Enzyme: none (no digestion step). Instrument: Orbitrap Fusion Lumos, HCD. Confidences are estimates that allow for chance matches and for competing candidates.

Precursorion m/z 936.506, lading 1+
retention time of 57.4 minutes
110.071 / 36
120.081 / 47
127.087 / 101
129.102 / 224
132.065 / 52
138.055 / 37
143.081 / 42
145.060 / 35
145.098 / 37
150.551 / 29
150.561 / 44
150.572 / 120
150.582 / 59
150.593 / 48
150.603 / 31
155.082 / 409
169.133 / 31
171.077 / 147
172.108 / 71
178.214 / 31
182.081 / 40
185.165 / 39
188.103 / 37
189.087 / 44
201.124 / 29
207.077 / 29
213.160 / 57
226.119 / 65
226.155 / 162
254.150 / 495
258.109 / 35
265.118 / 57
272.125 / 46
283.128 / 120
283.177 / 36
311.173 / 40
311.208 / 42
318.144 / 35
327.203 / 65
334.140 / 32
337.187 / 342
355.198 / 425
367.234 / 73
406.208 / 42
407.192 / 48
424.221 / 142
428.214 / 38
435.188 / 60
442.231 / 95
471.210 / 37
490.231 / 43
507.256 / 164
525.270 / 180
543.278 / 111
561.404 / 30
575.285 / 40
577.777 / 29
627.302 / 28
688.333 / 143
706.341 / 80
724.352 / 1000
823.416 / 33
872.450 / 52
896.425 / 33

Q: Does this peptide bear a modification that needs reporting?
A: Negative.

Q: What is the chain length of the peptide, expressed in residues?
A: Length: 9 residues.

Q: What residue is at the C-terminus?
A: Y = tyrosine.

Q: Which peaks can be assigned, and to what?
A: {"182.081": "y1", "185.165": "a2", "213.160": "b2", "254.150": "int VPG", "265.118": "y2-H2O", "283.128": "y2", "355.198": "int PGVT", "367.234": "b4", "442.231": "int PGVTS", "471.210": "y4", "543.278": "int PGVTST", "627.302": "y6", "706.341": "y7-H2O", "724.352": "y7", "823.416": "y8"}

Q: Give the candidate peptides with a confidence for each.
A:
1. IVPGVTSTY	99%

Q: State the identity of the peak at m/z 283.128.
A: The peak at m/z 283.128 is the ion y2, which here means the last 2 residues (TY), charge 1+.